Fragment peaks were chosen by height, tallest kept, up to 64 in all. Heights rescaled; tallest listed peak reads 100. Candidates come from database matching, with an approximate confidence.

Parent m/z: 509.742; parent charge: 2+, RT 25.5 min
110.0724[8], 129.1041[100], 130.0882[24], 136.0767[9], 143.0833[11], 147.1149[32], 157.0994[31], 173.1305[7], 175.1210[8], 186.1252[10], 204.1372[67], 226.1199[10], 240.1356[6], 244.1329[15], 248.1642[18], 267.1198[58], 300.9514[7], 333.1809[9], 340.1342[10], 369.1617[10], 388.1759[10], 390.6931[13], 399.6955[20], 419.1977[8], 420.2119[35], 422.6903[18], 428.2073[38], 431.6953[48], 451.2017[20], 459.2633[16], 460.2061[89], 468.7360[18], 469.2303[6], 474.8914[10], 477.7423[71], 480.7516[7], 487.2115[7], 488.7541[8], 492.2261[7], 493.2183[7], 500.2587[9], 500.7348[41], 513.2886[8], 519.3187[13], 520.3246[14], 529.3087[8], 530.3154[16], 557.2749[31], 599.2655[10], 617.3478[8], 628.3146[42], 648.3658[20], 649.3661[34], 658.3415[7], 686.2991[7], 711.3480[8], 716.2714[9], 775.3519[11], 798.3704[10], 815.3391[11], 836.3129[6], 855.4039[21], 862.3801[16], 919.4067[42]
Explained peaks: 147.1149 y1 | 204.1372 y2 | 333.1809 y3 | 420.2119 y4 | 557.2749 y5 | 628.3146 y6 | 775.3519 y7 | 388.1759 y7²⁺ | 862.3801 y8 | 431.6953 y8²⁺ | 919.4067 y9 | 460.2061 y9²⁺ | 157.0994 b2 | 244.1329 b3 | 599.2655 b6 | 686.2991 b7 | 815.3391 b8 | 130.0882 y1-NH3 | 186.1252 y2-H2O | 711.3480 y7-CH4SO | 399.6955 y8-CH4SO²⁺ | 422.6903 y8-H2O²⁺ | 855.4039 y9-CH4SO | 428.2073 y9-CH4SO²⁺ | 451.2017 y9-H2O²⁺ | 226.1199 b3-H2O | 129.1041 a2 | 477.7423 precursor-CH4SO²⁺ | 500.7348 precursor-H2O²⁺ | 110.0724 immonium H
First choice: VGSM[+15.9949]AHSEGK
Match confidence: confident, 99%
Modifications: oxidation on M4; Formula: C40H67N13O16S; Theoretical neutral mass: 1017.4549 Da; Explained intensity: 69%; Bond coverage: 9 of 9; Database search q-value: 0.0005; Cleavage: one end was not made by the enzyme; Order not shown by the fragments: none

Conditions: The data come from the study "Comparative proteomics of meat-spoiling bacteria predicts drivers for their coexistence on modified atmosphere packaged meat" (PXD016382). Sample details: material: bacterial cells; medium: meat simulation medium; time: exponential growth phase. Protease used: trypsin. Instrument and fragmentation method: Q Exactive HF-X, HCD.